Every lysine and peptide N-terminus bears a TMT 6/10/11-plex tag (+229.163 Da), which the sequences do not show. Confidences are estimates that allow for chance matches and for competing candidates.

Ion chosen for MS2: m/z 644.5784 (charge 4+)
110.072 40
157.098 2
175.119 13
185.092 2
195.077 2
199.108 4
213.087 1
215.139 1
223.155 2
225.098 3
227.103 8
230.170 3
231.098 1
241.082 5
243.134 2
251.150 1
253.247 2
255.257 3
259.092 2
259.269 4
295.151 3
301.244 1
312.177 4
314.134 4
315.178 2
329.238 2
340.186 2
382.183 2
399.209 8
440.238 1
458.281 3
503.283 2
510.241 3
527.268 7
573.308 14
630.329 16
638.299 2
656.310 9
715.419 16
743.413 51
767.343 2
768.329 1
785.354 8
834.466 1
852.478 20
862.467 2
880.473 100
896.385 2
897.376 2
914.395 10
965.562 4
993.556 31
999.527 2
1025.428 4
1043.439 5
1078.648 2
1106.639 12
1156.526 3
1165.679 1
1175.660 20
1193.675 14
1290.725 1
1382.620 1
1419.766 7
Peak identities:
175.119,y1
312.177,y2
399.209,y3
527.268,y4
656.310,y5
785.354,y6
914.395,y7
1043.439,y8
1156.526,y9
1382.620,y11
329.238,b1
458.281,b2
573.308,b3
630.329,b4
743.413,b5
880.473,b6
993.556,b7
1106.639,b8
1193.675,b9
1290.725,b10
1419.766,b11
295.151,y2-NH3
382.183,y3-NH3
510.241,y4-NH3
638.299,y5-H2O
767.343,y6-H2O
768.329,y6-NH3
896.385,y7-H2O
897.376,y7-NH3
1025.428,y8-H2O
862.467,b6-H2O
1175.660,b9-H2O
301.244,a1
715.419,a5
852.478,a6
965.562,a7
1078.648,a8
1165.679,a9
157.098,int. SP-CO
185.092,int. SP
199.108,int. PE-CO
215.139,int. EL-CO
223.155,int. LH-CO
225.098,int. SH
227.103,int. PE
231.098,int. Q[+0.9840]E-CO
241.082,int. Q[+0.9840]E-H2O
243.134,int. EL
251.150,int. LH
259.092,int. Q[+0.9840]E
314.134,int. SPE
340.186,int. PEL
110.072,Imm-H
230.170,whole tag
First choice: VEDGLHIISPELQ[+0.9840]EEEQSHR
Chance of being right: 99%
Formula: C107[13C]4H176N29[15N]O40
Matched intensity: 96%
Bonds covered: 19 of 19
Protein's organism: Pisum sativum

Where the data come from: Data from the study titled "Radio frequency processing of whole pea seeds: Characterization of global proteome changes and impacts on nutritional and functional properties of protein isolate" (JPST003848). The material is from Lathyrus oleraceus subsp. oleraceus. The protease used was trypsin. Instrument used: Q Exactive.